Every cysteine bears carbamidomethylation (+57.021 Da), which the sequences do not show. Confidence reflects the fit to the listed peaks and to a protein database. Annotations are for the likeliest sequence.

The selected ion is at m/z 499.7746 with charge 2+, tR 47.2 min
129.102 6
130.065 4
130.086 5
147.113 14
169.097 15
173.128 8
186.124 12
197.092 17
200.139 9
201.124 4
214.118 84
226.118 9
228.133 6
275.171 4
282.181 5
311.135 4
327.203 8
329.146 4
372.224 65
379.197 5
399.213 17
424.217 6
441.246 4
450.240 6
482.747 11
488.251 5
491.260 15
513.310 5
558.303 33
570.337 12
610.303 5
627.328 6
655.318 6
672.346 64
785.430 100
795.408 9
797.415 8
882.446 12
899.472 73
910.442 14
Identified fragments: y1 +K 147.113, y2 +Q 275.171, y3 +P 372.224, y4 +W 558.303, y5 +N 672.346, y6 +I 785.430, y7 +N 899.472, y7(2+) 450.240, b2 +VN 214.118, b3 +I 327.203, b4 +N 441.246, b5 +W 627.328, y1-18 129.102, y1-17 130.086, y5-17 655.318, y7-17 882.446, b2-17 197.092, b4-17 424.217, b5-17 610.303, a2 186.124, precursor-17(2+) 491.260, internal NI-28 200.139, internal PQ 226.118, internal NI 228.133
Candidates, best first:
1. VNINWPQK (confidence 99%)
PTMs: none
Formula: C46H71N13O12
Monoisotopic mass: 997.5345 Da
Intensity explained: 82%
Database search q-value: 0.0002
Protein match: Pre-mRNA-splicing factor cwf10 (cwf10, O94316)
Protein positions: 719-726
Species: Schizosaccharomyces pombe
Neutral mass: 997.535 Da
Order not fixed by the main ion series: none

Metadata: This one is from Schizosaccharomyces pombe. Conditions of this sample: strain: h- cwf28-TAP::KanMX4; genotype: Cwf28 C-terminally TAP-tagged; material: tandem affinity purification eluate from cells; treatment: bait: Cwf28-TAP; medium: YE + 5S, 32 °C; extract: tandem affinity purification, tryptic digest. The protease used was trypsin. The peptide ions were fragmented by HCD; the mass spectrometer was LTQ Orbitrap Elite.